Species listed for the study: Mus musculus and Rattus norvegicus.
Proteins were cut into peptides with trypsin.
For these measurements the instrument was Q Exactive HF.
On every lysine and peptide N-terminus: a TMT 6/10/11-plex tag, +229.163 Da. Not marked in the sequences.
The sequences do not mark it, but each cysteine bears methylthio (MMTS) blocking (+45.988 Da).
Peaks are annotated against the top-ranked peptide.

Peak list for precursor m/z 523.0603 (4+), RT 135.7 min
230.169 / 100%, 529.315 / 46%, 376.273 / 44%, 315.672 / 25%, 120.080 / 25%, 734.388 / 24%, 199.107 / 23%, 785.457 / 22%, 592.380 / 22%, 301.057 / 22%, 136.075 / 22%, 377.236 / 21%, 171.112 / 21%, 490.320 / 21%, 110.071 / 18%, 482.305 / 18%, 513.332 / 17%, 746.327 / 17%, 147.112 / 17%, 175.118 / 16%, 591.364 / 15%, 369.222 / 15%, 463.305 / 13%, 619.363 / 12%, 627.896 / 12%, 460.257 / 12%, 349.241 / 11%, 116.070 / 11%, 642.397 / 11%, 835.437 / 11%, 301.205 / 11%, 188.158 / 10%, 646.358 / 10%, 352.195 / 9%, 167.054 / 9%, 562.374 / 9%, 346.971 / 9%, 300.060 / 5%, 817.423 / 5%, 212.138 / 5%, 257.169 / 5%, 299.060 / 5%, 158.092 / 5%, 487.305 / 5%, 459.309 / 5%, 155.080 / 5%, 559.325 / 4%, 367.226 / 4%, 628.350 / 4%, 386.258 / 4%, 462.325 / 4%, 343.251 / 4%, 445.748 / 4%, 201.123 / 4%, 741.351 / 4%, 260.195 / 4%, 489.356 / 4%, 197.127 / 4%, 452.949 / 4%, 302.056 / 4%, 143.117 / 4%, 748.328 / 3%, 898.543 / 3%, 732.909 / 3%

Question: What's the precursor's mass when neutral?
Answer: By the relation M = (m/z − 1.00728) × 4, M is 2088.212 Da.

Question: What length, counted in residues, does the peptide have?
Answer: Residues: 12.

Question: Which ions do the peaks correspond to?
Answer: 376.273 is y1 +K, 513.332 is y2 +H, 257.169 is y2^2, 592.380 is y6^2, 627.896 is y7^2 +A, 377.236 is b1 +F, 490.320 is b2 +I, 619.363 is b3 +E, 734.388 is b4 +D, 835.437 is b5 +T, 817.423 is b5-H2O, 349.241 is a1, 462.325 is a2, 591.364 is a3, 110.071 is imm(H), 120.080 is imm(F), 230.169 is whole tag

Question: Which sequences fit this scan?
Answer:
* FIEDTAAEKLHK, probability 99%

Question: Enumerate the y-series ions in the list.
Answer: y1, y2, y6 and y7.

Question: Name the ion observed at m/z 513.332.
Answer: The ion observed at m/z 513.332 is y2. It represents the last 2 residues (HK), charge 1+.

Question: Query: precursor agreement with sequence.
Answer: Expected m/z 523.0620; deviation -3.2 ppm.